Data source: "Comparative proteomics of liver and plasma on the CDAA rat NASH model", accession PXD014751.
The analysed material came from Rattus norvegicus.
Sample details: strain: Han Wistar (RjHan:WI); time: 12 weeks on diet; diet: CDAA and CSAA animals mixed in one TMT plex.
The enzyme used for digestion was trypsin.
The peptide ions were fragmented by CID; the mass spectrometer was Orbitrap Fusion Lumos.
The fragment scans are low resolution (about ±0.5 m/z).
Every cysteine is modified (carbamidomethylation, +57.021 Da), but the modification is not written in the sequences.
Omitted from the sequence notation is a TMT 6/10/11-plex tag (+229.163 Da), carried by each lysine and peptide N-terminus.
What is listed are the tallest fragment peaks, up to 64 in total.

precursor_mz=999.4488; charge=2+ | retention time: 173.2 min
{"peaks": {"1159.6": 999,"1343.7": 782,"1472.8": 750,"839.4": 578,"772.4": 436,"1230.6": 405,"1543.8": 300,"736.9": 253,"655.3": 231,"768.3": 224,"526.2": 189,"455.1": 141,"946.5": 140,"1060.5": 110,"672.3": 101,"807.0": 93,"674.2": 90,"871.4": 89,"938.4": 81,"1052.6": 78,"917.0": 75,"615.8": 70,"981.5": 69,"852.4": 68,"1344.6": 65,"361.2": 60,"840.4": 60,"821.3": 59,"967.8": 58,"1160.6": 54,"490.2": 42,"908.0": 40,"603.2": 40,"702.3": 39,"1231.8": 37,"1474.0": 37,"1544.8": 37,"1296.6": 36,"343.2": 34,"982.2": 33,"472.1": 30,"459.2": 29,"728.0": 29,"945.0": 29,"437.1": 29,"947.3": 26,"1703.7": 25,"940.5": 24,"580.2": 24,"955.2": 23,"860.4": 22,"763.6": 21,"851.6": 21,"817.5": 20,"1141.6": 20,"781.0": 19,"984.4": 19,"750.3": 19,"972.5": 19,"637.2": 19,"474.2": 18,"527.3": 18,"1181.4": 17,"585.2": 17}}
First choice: TQDQDENVALEACEF, probability 0.99
Formula: C80[13C]4H129N20[15N]O33S | Monoisotopic mass: 1996.8887 Da | Precursor error: -2.8 ppm | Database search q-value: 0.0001 | Species: Rattus norvegicus
Annotation: 437.1 -> y3-H2O+; 455.1 -> y3+; 459.2 -> b2+; 526.2 -> y4+; 527.3 -> y4+ 13C; 655.3 -> y5+; 702.3 -> b4+; 768.3 -> y6+; 817.5 -> b5+; 821.3 -> y7-H2O+; 839.4 -> y7+; 840.4 -> y7+ 13C; 938.4 -> y8+; 946.5 -> b6+; 947.3 -> b6+ 13C; 1052.6 -> y9+; 1060.5 -> b7+; 1141.6 -> b8-H2O+; 1159.6 -> b8+; 1160.6 -> b8+ 13C; 1230.6 -> b9+; 1231.8 -> b9+ 13C; 1296.6 -> y11+; 1343.7 -> b10+; 1344.6 -> b10+ 13C; 1472.8 -> b11+; 1474.0 -> b11+ 13C; 1543.8 -> b12+; 1544.8 -> b12+ 13C; 1703.7 -> b13+